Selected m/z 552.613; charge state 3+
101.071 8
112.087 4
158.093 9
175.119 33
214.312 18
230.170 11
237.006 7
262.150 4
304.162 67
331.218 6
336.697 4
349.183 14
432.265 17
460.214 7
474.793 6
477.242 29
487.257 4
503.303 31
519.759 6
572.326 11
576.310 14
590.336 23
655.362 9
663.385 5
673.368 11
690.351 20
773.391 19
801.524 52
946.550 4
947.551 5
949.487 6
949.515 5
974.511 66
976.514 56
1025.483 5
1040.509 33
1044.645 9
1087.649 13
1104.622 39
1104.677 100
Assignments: y(1) (175.119) | b(3) (503.303) | y(4) (477.242) | b(4) (590.336) | y(6) (690.351) | y(7)-CH4SO (773.391) | b(2) (432.265) | y(5) (576.310) | y(3) (349.183) | b(5)-H2O (673.368) | intact tag (230.170) | b(4)-H2O (572.326) | y(1)-NH3 (158.093) | imm. Q (101.071) | y(4)-NH3 (460.214) | b(1) (331.218) | imm. R-NH3 (112.087) | y(2) (262.150)
Peptide call: [TMT6plex]-TTASTQM[Oxidation]NVQSSR
Probability: 0.99
Also possible: n/a
Modifications: a TMT 6/10/11-plex tag on the N-terminus and oxidation on M7
Chemical formula: C62[13C]4H115N20[15N]O26S
Monoisotopic mass: 1654.8147 Da
Share of listed intensity explained: 34%
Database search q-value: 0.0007
Order not shown by the fragments: T5-M7

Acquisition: Taxonomy: Homo sapiens. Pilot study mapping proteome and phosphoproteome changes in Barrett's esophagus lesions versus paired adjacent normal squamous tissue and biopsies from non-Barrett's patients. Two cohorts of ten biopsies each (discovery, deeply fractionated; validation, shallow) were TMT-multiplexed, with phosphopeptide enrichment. The sample was digested using trypsin. The mass spectrometer used for acquisition was Q Exactive HF-X. Charge deconvolution was applied to those fragments whose charge was readable.